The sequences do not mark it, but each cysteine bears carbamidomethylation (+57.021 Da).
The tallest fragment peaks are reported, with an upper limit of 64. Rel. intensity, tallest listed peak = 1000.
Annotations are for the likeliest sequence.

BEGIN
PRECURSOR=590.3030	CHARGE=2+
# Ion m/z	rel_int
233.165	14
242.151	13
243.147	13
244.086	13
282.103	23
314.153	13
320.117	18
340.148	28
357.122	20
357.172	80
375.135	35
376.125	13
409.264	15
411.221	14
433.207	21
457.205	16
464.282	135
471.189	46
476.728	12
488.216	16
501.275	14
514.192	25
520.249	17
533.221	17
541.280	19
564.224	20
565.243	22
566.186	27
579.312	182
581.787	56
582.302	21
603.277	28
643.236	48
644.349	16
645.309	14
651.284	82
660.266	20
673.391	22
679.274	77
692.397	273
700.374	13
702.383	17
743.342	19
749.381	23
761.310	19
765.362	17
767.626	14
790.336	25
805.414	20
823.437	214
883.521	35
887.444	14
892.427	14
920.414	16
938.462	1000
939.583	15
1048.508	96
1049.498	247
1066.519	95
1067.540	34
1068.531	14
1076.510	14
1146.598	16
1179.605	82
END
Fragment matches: 464.282 -> y4, 579.312 -> y5, 692.397 -> y6, 823.437 -> y7, 938.462 -> y8, 1066.519 -> y9, 242.151 -> b2, 357.172 -> b3, 488.216 -> b4, 920.414 -> b8, 1048.508 -> y9-H2O, 1049.498 -> y9-NH3, 340.148 -> b3-NH3, 471.189 -> b4-NH3, 581.787 -> precursor-NH3^2, 1179.605 -> precursor, 375.135 -> int(QDM), 433.207 -> int(LDGF)
Leading candidate: LQDMLDGFIK [0.99]
Precursor mass error: -7.7 ppm
Share of listed intensity explained: 73%
Organism: Mus musculus
Residues whose order the peaks leave open: G7-F8, I9-K10

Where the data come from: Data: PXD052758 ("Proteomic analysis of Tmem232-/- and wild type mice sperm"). Sample species: Mus musculus. Experimental condition: material: sperm from caudal epididymis; time: 8 weeks old; multiplexed genotypes: Tmem232 knockout and wild type. The digesting enzyme was trypsin. Analysis was carried out on timsTOF Pro. These are deconvoluted peaks, so an ion of higher charge, the precursor included, can appear at its 1+ m/z.